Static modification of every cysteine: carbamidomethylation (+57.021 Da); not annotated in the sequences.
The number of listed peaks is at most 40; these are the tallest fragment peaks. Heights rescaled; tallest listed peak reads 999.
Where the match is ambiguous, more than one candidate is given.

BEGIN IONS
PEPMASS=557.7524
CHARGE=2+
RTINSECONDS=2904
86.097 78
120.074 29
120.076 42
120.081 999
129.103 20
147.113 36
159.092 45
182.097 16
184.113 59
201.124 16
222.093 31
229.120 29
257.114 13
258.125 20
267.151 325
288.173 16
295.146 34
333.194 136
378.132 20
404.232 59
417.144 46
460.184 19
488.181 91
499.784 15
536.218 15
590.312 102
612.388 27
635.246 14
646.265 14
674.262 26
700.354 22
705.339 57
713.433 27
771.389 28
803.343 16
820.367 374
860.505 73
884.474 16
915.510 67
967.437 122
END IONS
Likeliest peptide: FFDDWAWK
Conf.: 0.99
Modifications: none | Monoisotopic mass: 1113.4920 Da | Error: -1.6 ppm | Share of listed intensity explained: 78% | Bonds covered: 7 of 7 | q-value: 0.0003 | Neutral mass: 1113.490 Da | Order not fixed by the main ion series: none
Matched peaks: 120.081 is Imm-F | 129.103 is y1-18 | 147.113 is y1 | 159.092 is Imm-W | 258.125 is int(WA) | 267.151 is a2 | 295.146 is b2 | 333.194 is y2 | 378.132 is int(FDD) | 404.232 is y3 | 417.144 is int(DDW) | 488.181 is int(DDWA) | 590.312 is y4 | 705.339 is y5 | 803.343 is y6-17 | 820.367 is y6 | 967.437 is y7

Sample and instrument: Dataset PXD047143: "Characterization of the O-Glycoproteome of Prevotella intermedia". Sample from Prevotella intermedia ATCC 25611 = DSM 20706. Sample conditions: strain: ATCC 25611. The enzyme used for digestion was trypsin. These spectra were measured on Orbitrap Fusion Lumos.